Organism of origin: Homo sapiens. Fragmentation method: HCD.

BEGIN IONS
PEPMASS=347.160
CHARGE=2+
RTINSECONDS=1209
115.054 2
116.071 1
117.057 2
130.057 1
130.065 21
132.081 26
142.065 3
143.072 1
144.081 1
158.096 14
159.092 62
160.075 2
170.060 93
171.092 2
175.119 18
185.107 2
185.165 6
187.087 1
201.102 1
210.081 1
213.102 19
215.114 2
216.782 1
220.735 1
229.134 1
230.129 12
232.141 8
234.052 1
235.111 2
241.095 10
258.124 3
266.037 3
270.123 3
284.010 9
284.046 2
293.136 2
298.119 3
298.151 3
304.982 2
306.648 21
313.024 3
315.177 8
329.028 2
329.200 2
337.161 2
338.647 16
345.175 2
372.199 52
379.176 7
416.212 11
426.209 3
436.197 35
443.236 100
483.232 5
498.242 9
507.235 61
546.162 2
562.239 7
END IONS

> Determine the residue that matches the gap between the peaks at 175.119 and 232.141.
Gap: 57.022 | Match: glycine (G) | Residue mass: 57.021

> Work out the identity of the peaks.
| m/z | ion |
|---|---|
| 175.12 | y1 |
| 232.14 | y2 |
| 379.18 | y3 |
| 436.20 | y4 |
| 507.24 | y5 |
| 258.12 | b2 |
| 215.11 | y2-NH3 |
| 315.18 | y3-CH4SO |
| 372.20 | y4-CH4SO |
| 443.24 | y5-CH4SO |
| 230.13 | a2 |
| 338.65 | precursor-NH3 2+ |
| 159.09 | Imm-W |

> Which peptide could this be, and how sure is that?
WAGM[+15.9949]GR (0.99)